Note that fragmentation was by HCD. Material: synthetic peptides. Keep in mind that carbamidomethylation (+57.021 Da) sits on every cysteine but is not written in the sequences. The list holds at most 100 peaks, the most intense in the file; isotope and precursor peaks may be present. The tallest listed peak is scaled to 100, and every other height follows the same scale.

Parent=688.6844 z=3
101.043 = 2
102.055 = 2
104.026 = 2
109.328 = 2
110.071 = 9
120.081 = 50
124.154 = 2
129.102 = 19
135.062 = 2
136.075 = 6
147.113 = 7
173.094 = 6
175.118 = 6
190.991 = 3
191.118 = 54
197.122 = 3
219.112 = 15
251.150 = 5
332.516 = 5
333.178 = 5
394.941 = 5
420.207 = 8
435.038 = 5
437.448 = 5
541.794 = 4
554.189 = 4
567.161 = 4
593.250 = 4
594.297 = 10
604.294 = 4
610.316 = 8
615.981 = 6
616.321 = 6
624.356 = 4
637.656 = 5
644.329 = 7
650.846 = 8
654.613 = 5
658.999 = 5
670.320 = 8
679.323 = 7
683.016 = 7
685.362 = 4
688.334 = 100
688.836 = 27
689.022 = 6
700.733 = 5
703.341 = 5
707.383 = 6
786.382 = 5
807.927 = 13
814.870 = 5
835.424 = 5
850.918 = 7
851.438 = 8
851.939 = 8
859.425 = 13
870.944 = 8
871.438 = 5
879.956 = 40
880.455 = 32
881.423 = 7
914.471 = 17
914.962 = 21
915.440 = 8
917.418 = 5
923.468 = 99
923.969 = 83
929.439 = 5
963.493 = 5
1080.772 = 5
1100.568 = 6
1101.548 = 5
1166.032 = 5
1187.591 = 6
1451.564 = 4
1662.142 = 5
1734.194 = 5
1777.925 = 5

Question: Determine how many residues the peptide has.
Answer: It contains 19 residues.

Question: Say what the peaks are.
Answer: y17++ at 923.468, y17++ isotope at 923.969, a2+ at 191.118, imm. F at 120.081, y16++ at 879.956, y16++ isotope at 880.455, y17-NH3++ at 914.962, y1-H2O+ at 129.102, y17-H2O++ at 914.471, b2+ at 219.112, y14++ at 807.927, b9-H2O+ at 859.425, y10++ at 594.297, imm. H at 110.071, y15++ at 851.438, y15++ isotope at 851.939, y16-H2O++ at 870.944, y11++ at 650.846, y4+ at 420.207, precursor-NH3+++ at 683.016, y1+ at 147.113, y17+++ at 615.981, y12++ at 707.383, y10+ at 1187.591, y9+ at 1100.568, y17+++ isotope at 616.321, y8+ at 963.493, b11+ at 1101.548, y3+ at 333.178, internal-IH at 251.150, y9-H2O++ at 541.794, imm. E at 102.055

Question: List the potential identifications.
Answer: AFSGSSNLLSHHRIHSGEK
Confidence: 0.99